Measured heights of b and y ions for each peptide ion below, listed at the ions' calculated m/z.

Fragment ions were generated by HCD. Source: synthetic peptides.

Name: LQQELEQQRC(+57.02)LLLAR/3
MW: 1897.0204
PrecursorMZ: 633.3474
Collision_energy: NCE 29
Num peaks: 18
175.119 2 y1
242.150 15 b2
246.156 1 y2
359.240 1 y3
370.208 2 b3
451.274 1 y7(2+)
472.324 2 y4
499.251 1 b4
515.303 3 y8(2+)
579.332 8 y9(2+)
585.408 1 y5
612.335 1 b5
643.854 12 y10(2+)
700.396 16 y11(2+)
745.439 1 y6
764.917 26 y12(2+)
828.946 100 y13(2+)
892.975 6 y14(2+)

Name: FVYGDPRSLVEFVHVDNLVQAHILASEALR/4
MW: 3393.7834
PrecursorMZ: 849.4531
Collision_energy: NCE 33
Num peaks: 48
175.119 28 y1
247.144 39 b2
288.203 4 y2
359.240 13 y3
410.207 4 b3
488.283 10 y4
505.293 25 y9(2+)
540.812 8 y10(2+)
575.315 28 y5
582.256 12 b5
604.841 5 y11(2+)
629.346 42 y17(3+)
632.322 12 b11(2+)
646.352 47 y6
654.375 8 y12(2+)
662.369 8 y18(3+)
705.856 8 b12(2+)
710.917 3 y13(2+)
711.392 5 y19(3+)
754.406 12 y20(3+)
755.390 5 b13(2+)
759.436 100 y7
767.939 8 y14(2+)
823.920 15 b14(2+)
825.452 27 y15(2+)
841.764 9 b22(3+)
872.520 52 y8
874.986 27 y16(2+)
879.459 9 b23(3+)
930.968 5 b16(2+)
938.519 27 y25(3+)
943.516 27 y17(2+)
987.989 9 b17(2+)
1009.579 20 y9
1035.526 7 b9
1036.536 8 b28(3+)
1044.531 19 b18(2+)
1050.223 15 y28(3+)
1080.616 17 y10
1094.065 12 b19(2+)
1134.594 6 b10
1158.095 9 b20(2+)
1193.613 21 b21(2+)
1208.675 16 y11
1263.637 18 b11
1410.705 8 b12
1509.774 14 b13
1649.897 4 y15

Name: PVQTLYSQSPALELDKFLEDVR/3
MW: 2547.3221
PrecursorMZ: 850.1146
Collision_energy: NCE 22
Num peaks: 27
175.119 3 y1
197.128 23 b2
274.187 52 y2
325.187 44 b3
389.214 3 y3
426.235 22 b4
453.756 4 y7(2+)
518.257 2 y4
539.319 48 b5
567.811 1 y9(2+)
632.333 3 y10(2+)
702.382 21 b6
772.920 9 y13(2+)
778.409 5 y6
789.414 6 b7
816.436 21 y14(2+)
880.465 14 y15(2+)
917.473 6 b8
923.981 47 y16(2+)
1004.505 4 b9
1005.513 100 y17(2+)
1021.531 3 y8
1062.055 18 y18(2+)
1080.565 2 b19(2+)
1112.578 27 y19(2+)
1138.078 18 b20(2+)
1176.608 24 y20(2+)

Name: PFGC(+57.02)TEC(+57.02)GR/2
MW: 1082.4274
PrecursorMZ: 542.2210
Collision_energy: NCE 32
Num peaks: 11
175.119 6 y1
245.128 18 b2
302.150 7 b3
392.171 4 y3
462.181 2 b4
493.695 2 y8(2+)
521.214 6 y4
622.261 14 y5
782.292 14 y6
839.313 100 y7
986.382 66 y8

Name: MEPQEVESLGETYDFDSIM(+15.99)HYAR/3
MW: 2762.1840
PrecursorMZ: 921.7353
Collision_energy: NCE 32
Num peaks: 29
175.119 82 y1
246.156 67 y2
261.090 69 b2
273.643 17 y4(2+)
409.219 73 y3
447.219 27 y7(2+)
546.278 100 y4
578.266 29 y9(2+)
615.244 14 b5
635.780 17 y10(2+)
693.314 62 y5
717.311 29 y11(2+)
767.835 32 y12(2+)
806.398 36 y6
860.867 56 y14(2+)
893.430 88 y7
917.409 39 y15(2+)
960.925 31 y16(2+)
1008.457 72 y8
1025.447 59 y17(2+)
1043.471 14 b9
1074.981 24 y18(2+)
1139.502 20 y19(2+)
1155.525 66 y9
1203.531 25 y20(2+)
1270.552 92 y10
1433.615 34 y11
1534.663 25 y12
1720.727 20 y14